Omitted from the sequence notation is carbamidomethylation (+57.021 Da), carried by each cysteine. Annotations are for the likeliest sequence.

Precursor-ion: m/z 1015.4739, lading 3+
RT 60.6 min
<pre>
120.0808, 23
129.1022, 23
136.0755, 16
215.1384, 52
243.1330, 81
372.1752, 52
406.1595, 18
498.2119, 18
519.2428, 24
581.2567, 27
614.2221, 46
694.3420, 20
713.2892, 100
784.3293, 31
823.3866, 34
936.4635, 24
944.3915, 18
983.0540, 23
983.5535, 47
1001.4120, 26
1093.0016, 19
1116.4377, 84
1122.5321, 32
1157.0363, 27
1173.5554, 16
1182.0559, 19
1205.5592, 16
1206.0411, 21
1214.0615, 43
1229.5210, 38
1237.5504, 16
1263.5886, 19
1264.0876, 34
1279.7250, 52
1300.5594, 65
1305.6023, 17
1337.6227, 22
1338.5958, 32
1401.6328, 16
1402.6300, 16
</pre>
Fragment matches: [(581.2567, "y5"), (694.3420, "y6 +L"), (823.3866, "y7 +E"), (936.4635, "y8 +I"), (1122.5321, "y10 +GE"), (1237.5504, "y11 +D"), (1093.0016, "y19^2+"), (1157.0363, "y21^2+ +GA"), (1214.0615, "y22^2+ +N"), (1263.5886, "y23^2+ +V"), (1401.6328, "y25^2+ +EF"), (243.1330, "b2 +IE"), (372.1752, "b3 +E"), (519.2428, "b4 +F"), (129.1022, "y1-18"), (1173.5554, "y11-64"), (1182.0559, "y22-64^2+"), (1205.5592, "y22-17^2+"), (1305.6023, "b12-17"), (215.1384, "a2"), (406.1595, "int(EEF)"), (120.0808, "F immonium"), (1264.0876, "y23^2+ 13C")]
ID: IEEFVNGALDSFDKNQDGEIELSEM(ox)AK, very likely
Theoretical neutral mass: 3043.3968 Da | Mass error: +1.0 ppm | Share of listed intensity explained: 50% | Observed mass: 3043.400 Da

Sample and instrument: The proteins underwent trypsin digestion. The peptide ions were fragmented by HCD.